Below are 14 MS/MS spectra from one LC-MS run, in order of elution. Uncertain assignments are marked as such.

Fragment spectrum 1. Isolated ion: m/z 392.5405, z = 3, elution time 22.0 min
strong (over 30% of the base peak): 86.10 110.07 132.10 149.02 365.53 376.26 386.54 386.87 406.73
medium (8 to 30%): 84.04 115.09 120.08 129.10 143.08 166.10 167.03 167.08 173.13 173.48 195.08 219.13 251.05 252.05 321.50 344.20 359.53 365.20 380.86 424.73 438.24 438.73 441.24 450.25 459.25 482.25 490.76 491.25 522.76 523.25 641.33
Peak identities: nothing assigned
Best hit: none found

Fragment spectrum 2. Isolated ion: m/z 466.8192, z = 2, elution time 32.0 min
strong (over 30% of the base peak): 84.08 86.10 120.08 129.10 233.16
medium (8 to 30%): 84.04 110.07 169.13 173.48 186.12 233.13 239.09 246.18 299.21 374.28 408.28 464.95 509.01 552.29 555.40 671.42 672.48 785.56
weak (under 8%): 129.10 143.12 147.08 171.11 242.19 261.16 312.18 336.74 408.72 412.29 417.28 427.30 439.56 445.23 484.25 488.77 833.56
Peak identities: 120.08 Imm-F | 86.10 Imm-L/I | 233.16 a2 | 84.08 Imm-K-NH3 | 672.48 y6 | 299.21 internal AVK | 408.28 b7++ | 246.18 y2 | 785.56 y7 | 374.28 y3 | 171.11 internal AV | 336.74 y6++ | 143.12 internal AV-CO | 261.16 b2 | 427.30 internal AVKK | 412.29 internal LAVK
Best hit: FLAVKKKV [probable]

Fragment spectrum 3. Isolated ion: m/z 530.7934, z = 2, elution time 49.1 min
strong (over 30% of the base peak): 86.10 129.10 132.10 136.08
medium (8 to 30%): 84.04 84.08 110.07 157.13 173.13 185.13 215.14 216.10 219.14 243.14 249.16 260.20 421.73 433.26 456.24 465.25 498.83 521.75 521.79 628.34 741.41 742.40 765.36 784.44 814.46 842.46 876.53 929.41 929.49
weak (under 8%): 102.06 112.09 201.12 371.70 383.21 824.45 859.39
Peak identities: 86.10 Imm-L/I | 136.08 Imm-Y | 132.10 y1 | 433.26 b3 | 628.34 y6 | 784.44 y7 | 842.46 b7 | 249.16 a2 | 741.41 b6 | 219.14 y2 | 465.25 b8++ | 521.79 p-H2O++ | 216.10 internal NT | 456.24 b8-H2O++ | 421.73 b7++ | 814.46 a7 | 929.49 b8 | 201.12 y2-H2O | 112.09 Imm-R-NH3 | 824.45 b7-H2O
Best hit: YLRPPNTSL [probable]

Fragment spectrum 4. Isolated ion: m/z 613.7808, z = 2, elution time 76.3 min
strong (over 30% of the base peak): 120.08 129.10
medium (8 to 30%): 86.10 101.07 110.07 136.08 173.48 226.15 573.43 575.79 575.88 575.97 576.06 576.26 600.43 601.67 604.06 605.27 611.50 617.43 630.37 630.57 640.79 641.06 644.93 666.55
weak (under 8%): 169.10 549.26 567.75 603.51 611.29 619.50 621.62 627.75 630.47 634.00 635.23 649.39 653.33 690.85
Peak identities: nothing assigned
Best hit: unidentified

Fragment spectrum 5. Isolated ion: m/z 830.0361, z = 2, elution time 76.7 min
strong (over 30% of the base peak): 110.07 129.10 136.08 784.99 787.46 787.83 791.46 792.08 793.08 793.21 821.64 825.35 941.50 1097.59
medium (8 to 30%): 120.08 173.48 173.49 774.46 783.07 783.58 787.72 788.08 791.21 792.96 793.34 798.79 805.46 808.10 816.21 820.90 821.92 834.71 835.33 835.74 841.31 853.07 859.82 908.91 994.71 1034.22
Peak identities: nothing assigned
Best hit: unassigned

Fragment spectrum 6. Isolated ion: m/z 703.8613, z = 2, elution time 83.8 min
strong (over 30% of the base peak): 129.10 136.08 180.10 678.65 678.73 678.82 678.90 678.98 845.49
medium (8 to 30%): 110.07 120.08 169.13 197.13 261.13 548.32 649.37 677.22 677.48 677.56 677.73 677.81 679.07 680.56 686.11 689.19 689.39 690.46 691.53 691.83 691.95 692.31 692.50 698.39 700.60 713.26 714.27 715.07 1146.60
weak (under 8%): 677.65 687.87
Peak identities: 845.49 y7 | 136.08 Imm-Y | 1146.60 y9 | 261.13 b2 | 548.32 y4 | 197.13 b2-CH4SO | 649.37 y5
Best hit: LM[Oxidation]WDPVTPYRL [probable]

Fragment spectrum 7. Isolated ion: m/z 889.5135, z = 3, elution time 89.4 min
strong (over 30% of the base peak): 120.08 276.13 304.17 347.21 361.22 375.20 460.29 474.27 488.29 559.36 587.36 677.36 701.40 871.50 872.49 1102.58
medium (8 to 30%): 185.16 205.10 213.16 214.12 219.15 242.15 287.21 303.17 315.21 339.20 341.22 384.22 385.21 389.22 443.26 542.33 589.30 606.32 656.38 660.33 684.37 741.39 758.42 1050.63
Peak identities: nothing assigned
Best hit: no reliable match

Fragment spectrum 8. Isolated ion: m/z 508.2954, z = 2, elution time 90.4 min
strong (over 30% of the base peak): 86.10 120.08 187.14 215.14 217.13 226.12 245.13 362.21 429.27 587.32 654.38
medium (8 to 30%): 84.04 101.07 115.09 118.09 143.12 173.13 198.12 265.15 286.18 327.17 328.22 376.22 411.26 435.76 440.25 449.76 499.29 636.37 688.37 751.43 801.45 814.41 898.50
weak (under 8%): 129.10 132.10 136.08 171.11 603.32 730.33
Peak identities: 362.21 y3 | 654.38 b6 | 86.10 Imm-L/I | 120.08 Imm-F | 265.15 y2 | 118.09 y1 | 636.37 b6-H2O | 898.50 b8 | 101.07 Imm-Q | 84.04 Imm-Q-NH3 | 499.29 p-H2O++ | 751.43 b7
Best hit: TTLPIQPFV [possible]

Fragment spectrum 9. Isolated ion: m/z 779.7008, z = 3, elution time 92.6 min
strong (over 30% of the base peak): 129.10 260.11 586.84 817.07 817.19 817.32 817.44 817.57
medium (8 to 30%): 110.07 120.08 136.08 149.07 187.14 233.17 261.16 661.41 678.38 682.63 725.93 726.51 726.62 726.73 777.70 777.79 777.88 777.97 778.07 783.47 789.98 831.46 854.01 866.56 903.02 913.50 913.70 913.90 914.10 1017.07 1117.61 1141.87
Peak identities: nothing assigned
Best hit: no peptide assigned

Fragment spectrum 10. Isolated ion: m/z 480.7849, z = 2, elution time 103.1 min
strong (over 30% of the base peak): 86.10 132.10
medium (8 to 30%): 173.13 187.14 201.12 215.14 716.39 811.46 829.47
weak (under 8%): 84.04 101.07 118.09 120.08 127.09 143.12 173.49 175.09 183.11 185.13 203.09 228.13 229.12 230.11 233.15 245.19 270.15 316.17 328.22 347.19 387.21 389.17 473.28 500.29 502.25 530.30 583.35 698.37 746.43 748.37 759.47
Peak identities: 86.10 Imm-L/I | 132.10 y1 | 187.14 a2 | 716.39 b7 | 215.14 b2 | 201.12 internal LS | 811.46 b8-H2O | 829.47 b8 | 173.13 internal LS-CO | 229.12 internal DL | 245.19 y2 | 328.22 b3 | 698.37 b7-H2O | 583.35 b6-H2O | 389.17 internal SSVD | 183.11 internal LS-H2O | 746.43 y7
Best hit: TLLSSVDLL [likely]

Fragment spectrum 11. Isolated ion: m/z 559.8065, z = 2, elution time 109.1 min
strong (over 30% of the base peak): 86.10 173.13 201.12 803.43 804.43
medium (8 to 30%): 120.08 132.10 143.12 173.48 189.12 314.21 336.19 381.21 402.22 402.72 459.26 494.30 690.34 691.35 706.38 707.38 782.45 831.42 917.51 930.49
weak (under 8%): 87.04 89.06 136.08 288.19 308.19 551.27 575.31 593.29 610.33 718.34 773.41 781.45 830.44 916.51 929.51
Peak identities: nothing assigned
Best hit: unknown

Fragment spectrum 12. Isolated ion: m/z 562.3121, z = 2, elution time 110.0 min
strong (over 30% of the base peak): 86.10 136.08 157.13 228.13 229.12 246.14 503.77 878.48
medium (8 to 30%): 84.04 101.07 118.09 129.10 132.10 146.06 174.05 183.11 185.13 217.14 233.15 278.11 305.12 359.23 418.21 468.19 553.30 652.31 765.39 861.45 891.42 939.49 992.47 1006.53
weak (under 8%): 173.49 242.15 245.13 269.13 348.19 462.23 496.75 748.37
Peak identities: nothing assigned
Best hit: no confident match

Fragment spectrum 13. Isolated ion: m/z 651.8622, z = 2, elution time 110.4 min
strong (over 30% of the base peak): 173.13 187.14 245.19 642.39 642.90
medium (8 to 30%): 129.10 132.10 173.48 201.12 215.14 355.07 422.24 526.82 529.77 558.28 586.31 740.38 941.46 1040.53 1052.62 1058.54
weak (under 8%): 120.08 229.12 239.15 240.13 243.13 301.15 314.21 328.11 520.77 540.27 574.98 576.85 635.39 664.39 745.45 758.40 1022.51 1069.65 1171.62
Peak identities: 245.19 y2 | 173.13 a2 | 1058.54 b10 | 1040.53 b10-H2O | 201.12 b2 | 132.10 y1 | 558.28 b5 | 740.38 b7-H2O | 941.46 b9-H2O | 1171.62 b11 | 758.40 b7 | 314.21 b3 | 540.27 b5-H2O | 745.45 y7 | 301.15 internal VNS
Best hit: SILDETVNSVLL [confident]

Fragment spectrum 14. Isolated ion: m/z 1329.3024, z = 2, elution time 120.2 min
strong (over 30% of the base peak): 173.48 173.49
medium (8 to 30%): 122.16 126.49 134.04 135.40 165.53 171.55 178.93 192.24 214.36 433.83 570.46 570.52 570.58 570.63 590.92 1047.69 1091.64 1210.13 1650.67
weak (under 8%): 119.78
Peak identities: nothing assigned
Best hit: none found

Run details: Sample source (organism): Homo sapiens. Conditions of this sample: run type: fraction series; strain: SK-N-MC expressing HLA-A*02:01; material: cells; health: Ewing sarcoma; treatment: interferon gamma; dose: 100 IU/mL; time: 24 h; extract: HLA class I peptides (bb7.2 immunoprecipitation); fraction: 6. Protease: none. Precursors were fragmented using HCD; instrument: Orbitrap Fusion.